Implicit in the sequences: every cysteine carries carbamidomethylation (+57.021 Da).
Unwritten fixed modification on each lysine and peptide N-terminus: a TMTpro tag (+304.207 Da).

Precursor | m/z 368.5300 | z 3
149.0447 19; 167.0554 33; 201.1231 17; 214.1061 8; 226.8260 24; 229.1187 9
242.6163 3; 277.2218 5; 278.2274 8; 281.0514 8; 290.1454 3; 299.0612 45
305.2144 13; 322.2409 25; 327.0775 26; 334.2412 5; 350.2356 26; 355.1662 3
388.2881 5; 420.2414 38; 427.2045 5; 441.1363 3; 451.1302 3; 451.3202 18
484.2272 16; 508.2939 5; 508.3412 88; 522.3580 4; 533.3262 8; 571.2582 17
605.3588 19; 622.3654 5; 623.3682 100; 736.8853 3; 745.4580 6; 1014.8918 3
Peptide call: DLSGHDR
Certainty: 0.99
Modifications: only the fixed ones; Formula: C39[13C]7H75N13[15N]2O16; Calculated mass: 1102.5692 Da; Precursor mass error: -0.9 ppm; Backbone bonds with an ion: 5 of 6; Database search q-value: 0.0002; Protein's organism: Bdellovibrio bacteriovorus
Interpreted peaks: y2 at 290.1454, y3 at 427.2045, y3²⁺ at 214.1061, y4 at 484.2272, y4²⁺ at 242.6163, y5 at 571.2582, b1 at 420.2414, b2 at 533.3262, intact tag at 305.2144

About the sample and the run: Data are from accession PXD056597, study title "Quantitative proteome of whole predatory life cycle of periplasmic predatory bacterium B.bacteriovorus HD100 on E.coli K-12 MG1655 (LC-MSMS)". Sample species: Bdellovibrio bacteriovorus HD100. Sample conditions: strain: HD100 and K-12 MG1655; material: cell pellet; genotype: wild type; medium: Ca/HEPES buffer. Enzyme used for proteolysis: trypsin. The spectra were recorded on Orbitrap Fusion Lumos.